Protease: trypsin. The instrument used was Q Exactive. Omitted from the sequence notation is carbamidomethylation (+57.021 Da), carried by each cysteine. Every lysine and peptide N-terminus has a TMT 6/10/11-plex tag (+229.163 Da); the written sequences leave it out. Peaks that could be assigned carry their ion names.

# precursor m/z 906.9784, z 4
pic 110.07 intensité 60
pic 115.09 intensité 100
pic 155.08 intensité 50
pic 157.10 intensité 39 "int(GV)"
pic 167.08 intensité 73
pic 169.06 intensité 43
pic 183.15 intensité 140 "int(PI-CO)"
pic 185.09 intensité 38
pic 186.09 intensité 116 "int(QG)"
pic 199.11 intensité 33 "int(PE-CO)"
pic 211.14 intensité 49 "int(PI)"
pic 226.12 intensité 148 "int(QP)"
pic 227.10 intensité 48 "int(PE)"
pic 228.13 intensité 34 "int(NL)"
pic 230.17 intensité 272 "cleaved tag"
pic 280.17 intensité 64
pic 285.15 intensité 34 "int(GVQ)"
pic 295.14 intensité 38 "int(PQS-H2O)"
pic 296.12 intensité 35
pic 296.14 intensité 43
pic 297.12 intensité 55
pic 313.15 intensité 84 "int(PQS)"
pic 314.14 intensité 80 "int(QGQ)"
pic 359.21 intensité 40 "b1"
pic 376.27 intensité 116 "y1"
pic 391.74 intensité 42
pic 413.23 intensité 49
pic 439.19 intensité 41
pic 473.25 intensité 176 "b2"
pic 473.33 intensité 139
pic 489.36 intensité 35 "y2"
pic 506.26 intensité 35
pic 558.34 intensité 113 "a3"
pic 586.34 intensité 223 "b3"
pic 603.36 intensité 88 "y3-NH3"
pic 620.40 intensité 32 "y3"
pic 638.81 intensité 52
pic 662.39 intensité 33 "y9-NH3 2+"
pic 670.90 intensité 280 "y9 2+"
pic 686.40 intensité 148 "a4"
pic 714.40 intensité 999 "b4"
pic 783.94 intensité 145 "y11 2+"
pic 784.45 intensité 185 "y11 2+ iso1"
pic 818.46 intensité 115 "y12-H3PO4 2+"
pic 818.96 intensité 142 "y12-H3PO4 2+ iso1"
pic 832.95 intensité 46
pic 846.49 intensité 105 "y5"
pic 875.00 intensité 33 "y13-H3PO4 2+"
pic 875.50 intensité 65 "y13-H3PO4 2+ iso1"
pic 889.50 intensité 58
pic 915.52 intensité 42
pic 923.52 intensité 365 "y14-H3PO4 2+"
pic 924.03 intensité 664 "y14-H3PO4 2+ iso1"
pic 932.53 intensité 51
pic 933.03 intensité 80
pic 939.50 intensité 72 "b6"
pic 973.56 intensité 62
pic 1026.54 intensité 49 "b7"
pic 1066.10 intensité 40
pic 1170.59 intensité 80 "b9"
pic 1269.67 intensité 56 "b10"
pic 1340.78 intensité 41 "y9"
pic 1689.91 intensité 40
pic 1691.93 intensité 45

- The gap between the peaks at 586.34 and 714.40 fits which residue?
  The separation is 128.06, consistent with glutamine (Q) at residue mass 128.06.

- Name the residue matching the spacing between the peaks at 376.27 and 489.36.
  Gap of 113.09 observed, consistent with residue mass 113.08 for leucine or isoleucine (L/I).

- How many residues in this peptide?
  28 residues long.

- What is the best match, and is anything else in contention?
  - ENLQPQSSGVQGQVPIS[Phospho]PEPLQRPEMLK	99%

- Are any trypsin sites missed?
  No, none.

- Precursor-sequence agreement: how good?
  m/z (calc) = 906.9770; error = +1.6 ppm.

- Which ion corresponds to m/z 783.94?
  Peak m/z 783.94 -> y11 2+: the last 11 residues (PEPLQRPEMLK), charge 2+.